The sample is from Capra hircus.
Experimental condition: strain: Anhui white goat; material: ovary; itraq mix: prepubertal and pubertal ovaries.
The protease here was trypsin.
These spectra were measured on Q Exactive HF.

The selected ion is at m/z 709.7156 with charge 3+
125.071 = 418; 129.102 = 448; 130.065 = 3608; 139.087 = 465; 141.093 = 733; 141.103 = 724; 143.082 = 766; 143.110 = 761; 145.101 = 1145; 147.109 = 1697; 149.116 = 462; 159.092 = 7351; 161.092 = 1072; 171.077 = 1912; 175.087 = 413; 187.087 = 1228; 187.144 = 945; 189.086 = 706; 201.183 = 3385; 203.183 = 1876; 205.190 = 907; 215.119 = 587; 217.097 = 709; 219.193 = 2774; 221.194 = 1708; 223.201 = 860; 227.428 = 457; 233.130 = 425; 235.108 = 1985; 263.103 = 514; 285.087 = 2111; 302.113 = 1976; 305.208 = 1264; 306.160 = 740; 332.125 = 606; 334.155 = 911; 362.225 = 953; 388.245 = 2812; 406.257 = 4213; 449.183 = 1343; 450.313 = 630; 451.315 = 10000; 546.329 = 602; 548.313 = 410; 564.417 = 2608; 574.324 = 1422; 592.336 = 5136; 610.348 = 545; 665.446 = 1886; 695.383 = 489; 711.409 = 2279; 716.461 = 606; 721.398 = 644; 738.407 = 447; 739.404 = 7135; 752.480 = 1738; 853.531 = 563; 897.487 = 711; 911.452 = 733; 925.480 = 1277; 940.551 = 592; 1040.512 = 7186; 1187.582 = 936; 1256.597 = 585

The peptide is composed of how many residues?
It contains 12 residues.

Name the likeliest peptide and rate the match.
(+304.21)-TWFWDFSTSTIK(+304.21) - 99%

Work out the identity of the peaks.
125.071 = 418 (n/a); 129.102 = 448 (n/a); 130.065 = 3608 (n/a); 139.087 = 465 (n/a); 141.093 = 733 (n/a); 141.103 = 724 (n/a); 143.082 = 766 (n/a); 143.110 = 761 (n/a); 145.101 = 1145 (n/a); 147.109 = 1697 (n/a); 149.116 = 462 (n/a); 159.092 = 7351 (W immonium); 161.092 = 1072 (internal ST-28); 171.077 = 1912 (internal ST-18); 175.087 = 413 (n/a); 187.087 = 1228 (n/a); 187.144 = 945 (n/a); 189.086 = 706 (internal ST); 201.183 = 3385 (n/a); 203.183 = 1876 (n/a); 205.190 = 907 (n/a); 215.119 = 587 (n/a); 217.097 = 709 (internal FS-18); 219.193 = 2774 (n/a); 221.194 = 1708 (n/a); 223.201 = 860 (n/a); 227.428 = 457 (n/a); 233.130 = 425 (n/a); 235.108 = 1985 (internal FS); 263.103 = 514 (internal DF); 285.087 = 2111 (n/a); 302.113 = 1976 (internal WD); 305.208 = 1264 (whole tag); 306.160 = 740 (internal WF-28); 332.125 = 606 (n/a); 334.155 = 911 (internal WF); 362.225 = 953 (n/a); 388.245 = 2812 (n/a); 406.257 = 4213 (b1); 449.183 = 1343 (internal FWD); 450.313 = 630 (n/a); 451.315 = 10000 (y1); 546.329 = 602 (n/a); 548.313 = 410 (n/a); 564.417 = 2608 (n/a); 574.324 = 1422 (b2-18); 592.336 = 5136 (b2); 610.348 = 545 (n/a); 665.446 = 1886 (y3); 695.383 = 489 (n/a); 711.409 = 2279 (a3); 716.461 = 606 (n/a); 721.398 = 644 (b3-18); 738.407 = 447 (n/a); 739.404 = 7135 (b3); 752.480 = 1738 (y4); 853.531 = 563 (y5); 897.487 = 711 (a4); 911.452 = 733 (n/a); 925.480 = 1277 (b4); 940.551 = 592 (y6); 1040.512 = 7186 (b5); 1187.582 = 936 (b6); 1256.597 = 585 (b7-18)

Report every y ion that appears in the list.
y1, y3, y4, y5 and y6.

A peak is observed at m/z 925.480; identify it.
The peak at m/z 925.480 is assigned to b4, which represents the first 4 residues (TWFW), charge 1+.

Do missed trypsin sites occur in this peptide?
There are none.

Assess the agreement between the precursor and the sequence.
That is an error of -2.3 ppm, since the calculated m/z is 709.7172.